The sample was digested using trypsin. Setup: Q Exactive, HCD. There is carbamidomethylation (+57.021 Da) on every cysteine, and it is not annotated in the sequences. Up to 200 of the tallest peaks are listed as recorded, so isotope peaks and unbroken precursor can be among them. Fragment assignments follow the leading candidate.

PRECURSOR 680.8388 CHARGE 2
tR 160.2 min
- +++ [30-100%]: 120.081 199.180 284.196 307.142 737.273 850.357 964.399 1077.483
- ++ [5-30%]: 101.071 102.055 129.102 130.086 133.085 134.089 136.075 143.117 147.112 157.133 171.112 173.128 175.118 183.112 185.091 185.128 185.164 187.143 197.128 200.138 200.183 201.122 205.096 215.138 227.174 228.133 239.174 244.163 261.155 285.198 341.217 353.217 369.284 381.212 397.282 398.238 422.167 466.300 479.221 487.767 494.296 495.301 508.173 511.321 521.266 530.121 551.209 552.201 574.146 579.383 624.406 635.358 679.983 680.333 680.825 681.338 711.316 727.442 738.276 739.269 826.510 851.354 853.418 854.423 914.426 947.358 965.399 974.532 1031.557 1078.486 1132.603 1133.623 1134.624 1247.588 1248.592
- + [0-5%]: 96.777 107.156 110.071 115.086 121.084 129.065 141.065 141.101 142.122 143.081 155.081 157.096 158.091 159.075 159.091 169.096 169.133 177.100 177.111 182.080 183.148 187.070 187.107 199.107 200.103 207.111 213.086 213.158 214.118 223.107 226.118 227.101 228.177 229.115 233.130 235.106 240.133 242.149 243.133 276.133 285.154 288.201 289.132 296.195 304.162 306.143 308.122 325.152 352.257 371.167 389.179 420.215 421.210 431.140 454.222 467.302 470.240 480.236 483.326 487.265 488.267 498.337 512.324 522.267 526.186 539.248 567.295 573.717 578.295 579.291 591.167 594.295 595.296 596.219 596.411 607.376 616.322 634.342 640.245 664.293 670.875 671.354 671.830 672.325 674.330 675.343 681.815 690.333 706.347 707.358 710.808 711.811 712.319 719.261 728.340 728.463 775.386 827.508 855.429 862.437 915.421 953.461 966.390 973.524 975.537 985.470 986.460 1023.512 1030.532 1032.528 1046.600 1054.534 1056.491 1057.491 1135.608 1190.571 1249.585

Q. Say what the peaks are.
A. 102.055 -> E immonium; 129.102 -> y1-H2O; 130.086 -> y1-NH3; 143.117 -> a2; 147.112 -> y1; 159.075 -> internal GE-CO; 171.112 -> b2; 187.070 -> internal GE; 200.138 -> internal LN-CO; 228.133 -> internal LN; 284.196 -> b3; 285.154 -> internal NIG; 285.198 -> b3 isotope; 289.132 -> y2-H2O; 307.142 -> y2; 341.217 -> internal LLN; 369.284 -> a4; 397.282 -> b4; 398.238 -> internal GLLN; 422.167 -> y3; 431.140 -> internal GEED; 483.326 -> a5; 494.296 -> b5-NH3; 495.301 -> b5-NH3 isotope; 511.321 -> b5; 512.324 -> b5 isotope; 539.248 -> y9++; 551.209 -> y4; 596.411 -> a6; 607.376 -> b6-NH3; 624.406 -> b6; 671.830 -> precursor-H2O++; 672.325 -> precursor-NH3++; 719.261 -> y6-H2O; 737.273 -> y6; 738.276 -> y6 isotope; 850.357 -> y7; 851.354 -> y7 isotope; 964.399 -> y8; 965.399 -> y8 isotope; 1054.534 -> b10; 1077.483 -> y9; 1078.486 -> y9 isotope; 1190.571 -> y10; 1247.588 -> y11; 1248.592 -> y11 isotope; 1249.585 -> y11 2nd isotope

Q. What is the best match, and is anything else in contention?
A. {"IGLLNIGEEDCK": "confident"}
Likely co-fragmented peptide: IISGYVTQPLLR, 2+, precursor 680.40. Ions: 175.118 -> y1; 227.174 -> b2; 288.201 -> y2; 498.337 -> y4; 727.442 -> y6; 826.510 -> y7; 1046.600 -> y9; 1133.623 -> y10